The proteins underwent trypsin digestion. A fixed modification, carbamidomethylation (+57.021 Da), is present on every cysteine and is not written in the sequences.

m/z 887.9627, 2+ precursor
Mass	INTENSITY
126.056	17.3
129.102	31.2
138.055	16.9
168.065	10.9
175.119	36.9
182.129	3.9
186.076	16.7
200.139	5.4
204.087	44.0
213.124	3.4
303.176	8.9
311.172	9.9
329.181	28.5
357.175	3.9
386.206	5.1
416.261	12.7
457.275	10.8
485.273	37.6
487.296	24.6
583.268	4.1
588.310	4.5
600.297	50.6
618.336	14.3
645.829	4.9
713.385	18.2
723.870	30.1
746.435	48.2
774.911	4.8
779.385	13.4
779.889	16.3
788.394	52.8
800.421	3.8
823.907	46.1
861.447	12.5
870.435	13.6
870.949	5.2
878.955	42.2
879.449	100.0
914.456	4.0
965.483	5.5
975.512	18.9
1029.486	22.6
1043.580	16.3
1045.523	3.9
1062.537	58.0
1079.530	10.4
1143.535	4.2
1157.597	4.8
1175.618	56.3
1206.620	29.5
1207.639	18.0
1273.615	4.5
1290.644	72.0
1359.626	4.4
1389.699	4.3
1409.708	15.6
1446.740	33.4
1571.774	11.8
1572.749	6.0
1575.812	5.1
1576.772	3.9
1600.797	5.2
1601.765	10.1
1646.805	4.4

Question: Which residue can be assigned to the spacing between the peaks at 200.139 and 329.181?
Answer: A gap of 129.042 fits glutamate (E), residue mass 129.043.

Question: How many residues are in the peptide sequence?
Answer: A total of 16 residues.

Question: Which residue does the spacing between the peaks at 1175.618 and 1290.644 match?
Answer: Measured gap 115.026 versus residue mass 115.027: a match to aspartate (D).

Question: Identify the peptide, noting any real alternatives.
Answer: KAEGVDLSNDKMALQR
Posterior probability: 0.99

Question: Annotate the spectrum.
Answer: {"175.12": "y1", "182.13": "b2-H2O", "200.14": "b2", "303.18": "y2", "311.17": "b3-H2O", "329.18": "b3", "357.18": "internal-AEGV", "386.21": "b4", "416.26": "y3", "457.28": "a5", "485.27": "b5", "487.30": "y4", "583.27": "b6-NH3", "588.31": "y10 2+", "600.30": "b6", "618.34": "y5", "645.83": "y11 2+", "713.39": "b7", "723.87": "y13 2+", "746.44": "y6", "779.39": "y14-H2O 2+", "779.89": "y14-NH3 2+", "788.39": "y14 2+", "800.42": "b8", "823.91": "y15 2+", "861.45": "y7", "878.96": "prec-H2O 2+", "879.45": "prec-NH3 2+", "914.46": "b9", "975.51": "y8", "1029.49": "b10", "1045.52": "y9-NH3", "1062.54": "y9", "1157.60": "b11", "1175.62": "y10", "1273.62": "y11-NH3", "1290.64": "y11", "1389.70": "y12", "1446.74": "y13", "1600.80": "b15", "1646.81": "y15"}

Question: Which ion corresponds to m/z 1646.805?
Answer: Ion y15 is the peak at m/z 1646.805: the last 15 residues (AEGVDLSNDKMALQR), charge 1+.

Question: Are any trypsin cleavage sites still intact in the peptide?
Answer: The sequence shows 2: after K1 and K11.

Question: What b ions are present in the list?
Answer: b2, b3, b4, b5, b6, b7, b8, b9, b10, b11 and b15.